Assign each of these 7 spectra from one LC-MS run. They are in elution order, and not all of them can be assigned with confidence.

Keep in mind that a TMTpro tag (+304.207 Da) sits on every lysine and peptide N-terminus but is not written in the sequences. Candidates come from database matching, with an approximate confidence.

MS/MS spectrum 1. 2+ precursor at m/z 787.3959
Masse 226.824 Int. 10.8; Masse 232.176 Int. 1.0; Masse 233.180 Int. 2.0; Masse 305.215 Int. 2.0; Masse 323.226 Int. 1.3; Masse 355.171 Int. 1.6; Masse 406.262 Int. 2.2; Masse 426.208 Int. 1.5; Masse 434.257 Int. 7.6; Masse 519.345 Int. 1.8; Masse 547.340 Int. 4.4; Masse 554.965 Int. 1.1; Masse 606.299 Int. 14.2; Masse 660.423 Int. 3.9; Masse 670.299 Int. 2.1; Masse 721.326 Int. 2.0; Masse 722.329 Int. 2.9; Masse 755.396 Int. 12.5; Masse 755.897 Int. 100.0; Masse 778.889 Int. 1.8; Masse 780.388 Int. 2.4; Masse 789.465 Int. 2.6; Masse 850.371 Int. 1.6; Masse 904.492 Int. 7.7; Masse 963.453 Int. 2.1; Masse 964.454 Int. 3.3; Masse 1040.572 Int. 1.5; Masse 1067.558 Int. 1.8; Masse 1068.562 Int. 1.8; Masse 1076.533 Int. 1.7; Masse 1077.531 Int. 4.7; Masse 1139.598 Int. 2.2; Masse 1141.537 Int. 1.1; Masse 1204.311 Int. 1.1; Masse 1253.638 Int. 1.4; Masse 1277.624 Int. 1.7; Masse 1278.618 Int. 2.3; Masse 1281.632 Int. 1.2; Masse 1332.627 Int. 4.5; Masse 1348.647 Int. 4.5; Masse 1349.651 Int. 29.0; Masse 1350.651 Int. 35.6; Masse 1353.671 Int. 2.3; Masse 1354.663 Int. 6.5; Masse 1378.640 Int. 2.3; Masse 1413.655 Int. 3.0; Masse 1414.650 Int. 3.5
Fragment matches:
- whole tag, 305.215
- a(1), 406.262
- b(1), 434.257
- a(2), 519.345
- b(2), 547.340
- y(6)-CH4SO, 606.299
- b(3), 660.423
- y(6), 670.299
- y(7)-CH4SO, 721.326
- p-CH4SO 2+, 755.396
- p-NH3 2+, 778.889
- b(4), 789.465
- y(8)-CH4SO, 850.371
- b(5), 904.492
- y(9)-CH4SO, 963.453
- b(6), 1067.558
- b(6) 13C, 1068.562
- y(10)-CH4SO, 1076.533
Hits:
1. EILEDYAGGM[Oxidation]R: probable, 90%
Modified residues: oxidation on M10
Precursor mass error: -0.4 ppm
Neutral mass: 1572.777 Da
Order not shown by the fragments: A7-R11

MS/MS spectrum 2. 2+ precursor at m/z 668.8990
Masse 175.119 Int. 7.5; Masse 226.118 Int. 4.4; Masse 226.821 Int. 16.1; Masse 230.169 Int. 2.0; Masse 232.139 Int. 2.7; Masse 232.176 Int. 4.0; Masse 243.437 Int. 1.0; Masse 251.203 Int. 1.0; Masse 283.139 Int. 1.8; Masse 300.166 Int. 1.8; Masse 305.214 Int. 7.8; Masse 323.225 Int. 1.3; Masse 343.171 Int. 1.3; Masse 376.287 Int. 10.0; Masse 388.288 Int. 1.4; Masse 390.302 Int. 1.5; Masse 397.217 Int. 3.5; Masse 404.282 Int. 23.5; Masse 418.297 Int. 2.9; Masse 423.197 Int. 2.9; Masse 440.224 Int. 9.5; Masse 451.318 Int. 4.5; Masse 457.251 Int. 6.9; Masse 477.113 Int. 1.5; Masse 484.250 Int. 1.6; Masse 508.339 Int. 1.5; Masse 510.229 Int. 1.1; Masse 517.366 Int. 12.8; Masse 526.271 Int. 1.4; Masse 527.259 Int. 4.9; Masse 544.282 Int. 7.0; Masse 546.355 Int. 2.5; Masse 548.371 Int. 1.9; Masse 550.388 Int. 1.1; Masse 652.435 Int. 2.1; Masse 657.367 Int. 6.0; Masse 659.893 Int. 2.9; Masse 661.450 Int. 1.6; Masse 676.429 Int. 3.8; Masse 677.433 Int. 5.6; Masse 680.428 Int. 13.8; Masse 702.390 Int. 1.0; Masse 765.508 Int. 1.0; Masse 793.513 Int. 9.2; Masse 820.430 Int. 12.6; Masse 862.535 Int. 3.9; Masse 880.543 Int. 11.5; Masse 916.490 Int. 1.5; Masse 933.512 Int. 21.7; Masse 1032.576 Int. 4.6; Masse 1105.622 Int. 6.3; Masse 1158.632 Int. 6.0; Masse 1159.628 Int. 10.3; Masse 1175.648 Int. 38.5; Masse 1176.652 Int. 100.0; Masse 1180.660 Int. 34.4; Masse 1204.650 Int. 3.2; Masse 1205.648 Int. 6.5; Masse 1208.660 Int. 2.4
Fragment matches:
- y(1), 175.119
- y(2), 232.139
- int. PQG, 283.139
- whole tag, 305.214
- y(3)-NH3, 343.171
- a(1), 376.287
- b(1), 404.282
- y(4)-NH3, 440.224
- y(4), 457.251
- b(2), 517.366
- y(5)-H2O, 526.271
- y(5)-NH3, 527.259
- y(5), 544.282
- a(3), 652.435
- y(6), 657.367
- p-H2O 2+, 659.893
- b(3), 680.428
- b(4), 793.513
- y(7), 820.430
- b(5)-H2O, 862.535
- b(5), 880.543
- y(8)-NH3, 916.490
- y(8), 933.512
Hits:
1. VIYLSPQGR: confident, 99%
Modified residues: only the fixed ones
Precursor mass error: -0.1 ppm
Neutral mass: 1335.783 Da
Order not shown by the fragments: P6-Q7

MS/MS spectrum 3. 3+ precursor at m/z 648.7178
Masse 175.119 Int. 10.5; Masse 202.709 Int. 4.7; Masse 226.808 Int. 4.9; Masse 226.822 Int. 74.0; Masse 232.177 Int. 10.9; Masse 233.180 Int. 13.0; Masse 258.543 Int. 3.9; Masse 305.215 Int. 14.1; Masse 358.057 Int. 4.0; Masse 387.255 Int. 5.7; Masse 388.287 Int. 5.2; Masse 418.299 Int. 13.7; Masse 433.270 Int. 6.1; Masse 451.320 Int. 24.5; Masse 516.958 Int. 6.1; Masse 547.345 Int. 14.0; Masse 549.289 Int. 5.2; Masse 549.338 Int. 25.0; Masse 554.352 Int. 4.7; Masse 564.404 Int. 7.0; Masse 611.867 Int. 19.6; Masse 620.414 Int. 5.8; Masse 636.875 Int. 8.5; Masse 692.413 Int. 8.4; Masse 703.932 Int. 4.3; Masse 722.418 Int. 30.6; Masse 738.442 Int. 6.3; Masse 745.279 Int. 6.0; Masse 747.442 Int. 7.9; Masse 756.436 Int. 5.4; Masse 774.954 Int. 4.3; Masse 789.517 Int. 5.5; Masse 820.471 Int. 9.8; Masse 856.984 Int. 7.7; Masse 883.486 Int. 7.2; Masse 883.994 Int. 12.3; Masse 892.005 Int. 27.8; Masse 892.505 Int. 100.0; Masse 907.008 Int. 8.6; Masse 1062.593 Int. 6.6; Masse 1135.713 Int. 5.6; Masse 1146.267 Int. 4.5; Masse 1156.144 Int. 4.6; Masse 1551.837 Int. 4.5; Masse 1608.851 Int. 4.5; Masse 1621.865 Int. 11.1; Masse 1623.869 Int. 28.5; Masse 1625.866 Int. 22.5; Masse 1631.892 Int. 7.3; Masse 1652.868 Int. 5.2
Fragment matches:
- y(1), 175.119
- whole tag, 305.215
- b(1), 433.270
- b(4) 2+, 554.352
- b(5) 2+, 611.867
- b(7) 2+, 703.932
- y(6), 722.418
- b(8)-H2O 2+, 738.442
- b(8) 2+, 747.442
- y(10) 2+, 756.436
Hits:
1. QEIKDALSYLR: likely, 75%
2. something else: unlikely, 25%
Neutral mass: 1943.132 Da

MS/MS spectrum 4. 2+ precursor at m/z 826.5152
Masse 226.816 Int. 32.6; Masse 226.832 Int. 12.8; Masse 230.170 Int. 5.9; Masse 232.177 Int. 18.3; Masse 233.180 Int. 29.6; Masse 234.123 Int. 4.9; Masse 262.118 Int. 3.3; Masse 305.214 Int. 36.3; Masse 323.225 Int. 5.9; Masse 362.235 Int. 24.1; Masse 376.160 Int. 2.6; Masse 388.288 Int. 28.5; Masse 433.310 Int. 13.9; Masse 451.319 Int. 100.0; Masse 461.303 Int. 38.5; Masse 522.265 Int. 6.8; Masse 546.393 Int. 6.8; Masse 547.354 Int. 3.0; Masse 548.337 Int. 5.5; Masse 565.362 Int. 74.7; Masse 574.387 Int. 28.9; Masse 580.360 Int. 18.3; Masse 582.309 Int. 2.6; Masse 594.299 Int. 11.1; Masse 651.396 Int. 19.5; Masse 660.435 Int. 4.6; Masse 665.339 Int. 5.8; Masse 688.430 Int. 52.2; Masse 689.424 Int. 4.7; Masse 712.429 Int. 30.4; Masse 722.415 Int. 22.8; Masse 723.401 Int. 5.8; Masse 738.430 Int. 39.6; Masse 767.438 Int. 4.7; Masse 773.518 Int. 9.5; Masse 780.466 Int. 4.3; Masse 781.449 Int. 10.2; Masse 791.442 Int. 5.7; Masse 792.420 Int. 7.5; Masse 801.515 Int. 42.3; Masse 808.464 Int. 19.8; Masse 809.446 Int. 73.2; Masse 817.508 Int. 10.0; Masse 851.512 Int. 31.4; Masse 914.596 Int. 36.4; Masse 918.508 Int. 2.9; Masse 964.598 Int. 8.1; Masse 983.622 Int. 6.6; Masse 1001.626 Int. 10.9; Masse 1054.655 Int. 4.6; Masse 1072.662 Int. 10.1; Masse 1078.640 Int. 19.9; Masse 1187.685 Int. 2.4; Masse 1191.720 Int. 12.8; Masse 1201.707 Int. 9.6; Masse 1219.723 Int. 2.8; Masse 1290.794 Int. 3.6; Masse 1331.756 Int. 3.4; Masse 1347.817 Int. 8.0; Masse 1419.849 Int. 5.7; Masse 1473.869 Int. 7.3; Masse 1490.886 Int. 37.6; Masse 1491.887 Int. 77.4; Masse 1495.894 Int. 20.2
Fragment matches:
- whole tag, 305.214
- b(1), 362.235
- a(2), 433.310
- y(1), 451.319
- b(2), 461.303
- a(3), 546.393
- b(3), 574.387
- y(2), 580.360
- y(3), 651.396
- a(4), 660.435
- b(4), 688.430
- y(4), 738.430
- a(5), 773.518
- b(5), 801.515
- p-H2O 2+, 817.508
- y(5), 851.512
- b(6), 914.596
- y(6), 964.598
- b(7)-H2O, 983.622
- b(7), 1001.626
- b(8)-H2O, 1054.655
- b(8), 1072.662
- y(7), 1078.640
- y(8), 1191.720
- b(9), 1201.707
- y(9), 1290.794
Hits:
1. GVINILSAEK: confident, 99%
Modified residues: only the fixed ones
Precursor mass error: -0.4 ppm
Neutral mass: 1651.016 Da
Order not shown by the fragments: none

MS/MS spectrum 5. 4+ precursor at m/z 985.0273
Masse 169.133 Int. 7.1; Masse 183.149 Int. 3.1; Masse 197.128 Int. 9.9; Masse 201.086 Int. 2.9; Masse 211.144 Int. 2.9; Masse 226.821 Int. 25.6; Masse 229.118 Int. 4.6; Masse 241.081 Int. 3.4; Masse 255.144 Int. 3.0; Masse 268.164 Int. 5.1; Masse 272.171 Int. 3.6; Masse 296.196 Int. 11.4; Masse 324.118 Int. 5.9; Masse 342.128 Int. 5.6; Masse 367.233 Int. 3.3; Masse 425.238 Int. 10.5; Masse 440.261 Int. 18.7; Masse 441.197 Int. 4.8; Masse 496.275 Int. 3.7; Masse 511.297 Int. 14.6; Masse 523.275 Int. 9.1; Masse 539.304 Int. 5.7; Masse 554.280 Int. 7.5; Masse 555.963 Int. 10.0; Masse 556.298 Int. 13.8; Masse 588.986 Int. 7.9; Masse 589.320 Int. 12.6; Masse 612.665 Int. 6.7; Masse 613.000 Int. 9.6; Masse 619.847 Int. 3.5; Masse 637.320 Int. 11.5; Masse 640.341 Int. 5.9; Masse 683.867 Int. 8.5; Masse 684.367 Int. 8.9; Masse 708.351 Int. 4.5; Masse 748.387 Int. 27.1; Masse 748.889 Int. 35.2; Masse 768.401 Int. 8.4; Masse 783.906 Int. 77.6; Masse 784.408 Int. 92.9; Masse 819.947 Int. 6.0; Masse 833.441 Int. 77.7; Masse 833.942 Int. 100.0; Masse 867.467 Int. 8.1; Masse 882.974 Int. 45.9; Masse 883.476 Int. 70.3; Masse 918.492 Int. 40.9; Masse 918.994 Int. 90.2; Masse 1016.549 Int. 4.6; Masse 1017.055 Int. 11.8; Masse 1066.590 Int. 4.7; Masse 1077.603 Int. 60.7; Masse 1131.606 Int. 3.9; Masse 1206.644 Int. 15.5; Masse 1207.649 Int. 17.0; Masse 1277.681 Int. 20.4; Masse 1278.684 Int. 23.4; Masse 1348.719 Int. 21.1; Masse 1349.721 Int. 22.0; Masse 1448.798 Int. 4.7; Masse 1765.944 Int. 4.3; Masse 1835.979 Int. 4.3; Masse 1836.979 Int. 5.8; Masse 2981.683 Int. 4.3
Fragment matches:
- int. PV-CO, 169.133
- int. PI-CO, 183.149
- int. PV, 197.128
- int. AE, 201.086
- int. PI, 211.144
- int. VE, 229.118
- y(2)-NH3, 255.144
- int. VAP, 268.164
- y(2), 272.171
- int. PVV, 296.196
- int. VVAP, 367.233
- int. PVVE, 425.238
- y(4), 440.261
- y(5), 511.297
- y(10) 2+, 539.304
- int. PVVEE, 554.280
- y(6), 640.341
- b(9) 2+, 683.867
- b(9) 2+ 13C, 684.367
- b(10) 2+, 748.387
- b(10) 2+ 13C, 748.889
- y(7), 768.401
- b(11) 2+, 783.906
- b(11) 2+ 13C, 784.408
- b(12) 2+, 833.441
- b(12) 2+ 13C, 833.942
- y(8), 867.467
- b(13) 2+, 882.974
- b(13) 2+ 13C, 883.476
- b(14) 2+, 918.492
- b(16) 2+, 1016.549
- y(10), 1077.603
- y(11), 1206.644
- y(11) 13C, 1207.649
- y(12), 1277.681
- y(12) 13C, 1278.684
- y(13), 1348.719
- y(13) 13C, 1349.721
- b(14), 1835.979
- b(14) 13C, 1836.979
Hits:
1. VRYEQSVAEEAVVAPVVEETVAAEPIVQEAPAPR: confident, 99%
Modified residues: only the fixed ones
Precursor mass error: -0.1 ppm
Neutral mass: 3936.080 Da
Order not shown by the fragments: V1-E9, P15-V16, V17-V21, P25-I26, P31-A32, P33-R34

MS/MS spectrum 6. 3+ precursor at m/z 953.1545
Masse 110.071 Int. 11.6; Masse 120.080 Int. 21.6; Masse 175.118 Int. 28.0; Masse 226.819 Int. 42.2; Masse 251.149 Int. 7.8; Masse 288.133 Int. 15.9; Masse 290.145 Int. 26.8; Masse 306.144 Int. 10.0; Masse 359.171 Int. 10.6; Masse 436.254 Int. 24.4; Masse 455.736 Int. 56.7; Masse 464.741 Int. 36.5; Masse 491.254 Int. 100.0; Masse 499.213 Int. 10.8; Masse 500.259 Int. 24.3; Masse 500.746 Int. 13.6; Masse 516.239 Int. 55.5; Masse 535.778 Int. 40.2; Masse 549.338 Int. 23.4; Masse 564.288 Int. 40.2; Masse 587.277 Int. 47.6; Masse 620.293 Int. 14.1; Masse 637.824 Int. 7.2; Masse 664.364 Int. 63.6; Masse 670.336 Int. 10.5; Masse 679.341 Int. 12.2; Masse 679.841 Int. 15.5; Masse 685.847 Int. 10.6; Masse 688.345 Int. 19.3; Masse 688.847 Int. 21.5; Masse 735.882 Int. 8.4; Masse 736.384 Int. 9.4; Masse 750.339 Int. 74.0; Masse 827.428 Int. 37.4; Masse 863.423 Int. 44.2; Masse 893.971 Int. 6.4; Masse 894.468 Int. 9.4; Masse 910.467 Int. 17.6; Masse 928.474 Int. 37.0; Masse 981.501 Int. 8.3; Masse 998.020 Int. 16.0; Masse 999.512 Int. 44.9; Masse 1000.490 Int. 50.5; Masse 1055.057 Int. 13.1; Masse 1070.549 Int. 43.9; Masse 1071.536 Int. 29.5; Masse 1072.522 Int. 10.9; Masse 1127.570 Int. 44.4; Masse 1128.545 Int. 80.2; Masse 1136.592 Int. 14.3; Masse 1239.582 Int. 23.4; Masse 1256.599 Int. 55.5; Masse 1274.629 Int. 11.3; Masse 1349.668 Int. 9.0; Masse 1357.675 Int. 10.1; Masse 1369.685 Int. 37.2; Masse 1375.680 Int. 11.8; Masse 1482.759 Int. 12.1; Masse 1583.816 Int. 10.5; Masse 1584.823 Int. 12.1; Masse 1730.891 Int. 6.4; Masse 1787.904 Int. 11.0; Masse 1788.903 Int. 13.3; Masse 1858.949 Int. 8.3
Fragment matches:
- Imm-H, 110.071
- Imm-F, 120.080
- y(1), 175.118
- int. HL, 251.149
- int. GFT-H2O, 288.133
- y(2), 290.145
- int. GFT, 306.144
- b(1), 436.254
- y(4)-NH3, 499.213
- y(8) 2+, 500.746
- y(4), 516.239
- b(2), 549.338
- y(5), 587.277
- y(11)-NH3 2+, 620.293
- b(3), 664.364
- y(6), 750.339
- b(4), 827.428
- y(7), 863.423
- b(5)-H2O, 910.467
- b(5), 928.474
- b(6)-H2O, 981.501
- b(16) 2+, 998.020
- b(6), 999.512
- y(8), 1000.490
- b(7), 1070.549
- b(8), 1127.570
- y(10), 1128.545
- y(11)-NH3, 1239.582
- y(11), 1256.599
- b(9), 1274.629
- b(10)-H2O, 1357.675
- y(12), 1369.685
- b(10), 1375.680
- y(13), 1482.759
- y(14), 1583.816
- y(14) 13C, 1584.823
- y(15), 1730.891
- y(16), 1787.904
- y(16) 13C, 1788.903
- y(17), 1858.949
Hits:
1. MIDYTAAGFTLLQGAHLYAPEDR: confident, 99%
Modified residues: only the fixed ones
Precursor mass error: -0.9 ppm
Neutral mass: 2856.442 Da
Order not shown by the fragments: G14-A15, P20-E21

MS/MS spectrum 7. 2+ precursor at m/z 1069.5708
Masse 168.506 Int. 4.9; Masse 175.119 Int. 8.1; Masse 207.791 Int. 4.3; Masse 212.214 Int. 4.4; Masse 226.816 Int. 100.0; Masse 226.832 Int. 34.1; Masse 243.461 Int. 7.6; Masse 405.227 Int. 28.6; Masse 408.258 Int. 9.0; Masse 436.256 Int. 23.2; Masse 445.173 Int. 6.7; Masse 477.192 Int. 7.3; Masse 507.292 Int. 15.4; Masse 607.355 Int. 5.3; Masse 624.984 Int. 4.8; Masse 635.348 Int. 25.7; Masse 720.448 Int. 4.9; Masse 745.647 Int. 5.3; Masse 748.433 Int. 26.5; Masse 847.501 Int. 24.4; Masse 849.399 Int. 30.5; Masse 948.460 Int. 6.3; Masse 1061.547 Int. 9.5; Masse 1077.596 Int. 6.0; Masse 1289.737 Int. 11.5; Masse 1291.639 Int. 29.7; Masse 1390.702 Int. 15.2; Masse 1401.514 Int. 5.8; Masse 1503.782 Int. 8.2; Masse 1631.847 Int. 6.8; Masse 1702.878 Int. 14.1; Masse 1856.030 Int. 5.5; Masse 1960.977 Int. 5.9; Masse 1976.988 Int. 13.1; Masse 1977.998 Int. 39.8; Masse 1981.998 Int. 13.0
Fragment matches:
- y(1), 175.119
- y(3), 405.227
- a(1), 408.258
- b(1), 436.256
- int. PTMD, 445.173
- b(2), 507.292
- a(3), 607.355
- b(3), 635.348
- b(4), 748.433
- b(5), 847.501
- y(7), 849.399
- y(8), 948.460
- y(9), 1061.547
- b(7), 1077.596
- b(9), 1289.737
- y(11), 1291.639
- y(12), 1390.702
- y(13), 1503.782
- y(14), 1631.847
- y(15), 1702.878
Hits:
1. MAQLVTELVPTMDMVR: confident, 99%
Modified residues: only the fixed ones
Precursor mass error: +0.0 ppm
Neutral mass: 2137.127 Da
Order not shown by the fragments: T6-E7, P10-D13, M14-V15

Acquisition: Digestion of the proteins employed trypsin. Data were collected on Orbitrap Fusion Lumos.